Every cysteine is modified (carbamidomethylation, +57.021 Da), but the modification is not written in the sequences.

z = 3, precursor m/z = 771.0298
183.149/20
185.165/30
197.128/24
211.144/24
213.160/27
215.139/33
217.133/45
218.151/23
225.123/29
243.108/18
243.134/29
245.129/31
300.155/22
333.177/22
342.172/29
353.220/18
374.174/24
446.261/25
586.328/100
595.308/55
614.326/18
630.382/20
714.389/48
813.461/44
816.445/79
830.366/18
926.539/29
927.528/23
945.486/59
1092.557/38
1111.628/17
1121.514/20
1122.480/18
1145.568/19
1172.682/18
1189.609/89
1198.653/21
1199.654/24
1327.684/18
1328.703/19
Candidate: VNQMIEDYEPFEGEALLDAK [99%]
Calculated monoisotopic mass: 2310.0726 Da; Mass error: -2.2 ppm; Matched intensity: 39%; Bond coverage: 9 of 19; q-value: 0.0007
Fragment matches:
m/z 218.151: y_2
m/z 300.155: int. LDA
m/z 333.177: y_3
m/z 374.174: int. MIE
m/z 446.261: y_4
m/z 595.308: y_11²⁺
m/z 630.382: y_6
m/z 816.445: y_8
m/z 830.366: b_7
m/z 945.486: y_9
m/z 1092.557: y_10
m/z 1122.480: b_9
m/z 1189.609: y_11

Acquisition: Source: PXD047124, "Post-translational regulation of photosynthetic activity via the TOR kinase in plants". The sample originates from Nicotiana benthamiana. Sample conditions: material: leaf; treatment: AZD-8055 (TOR inhibitor); dose: 10 µM. Peptides were produced with trypsin as the protease. Instrument: Q Exactive; fragmentation: HCD.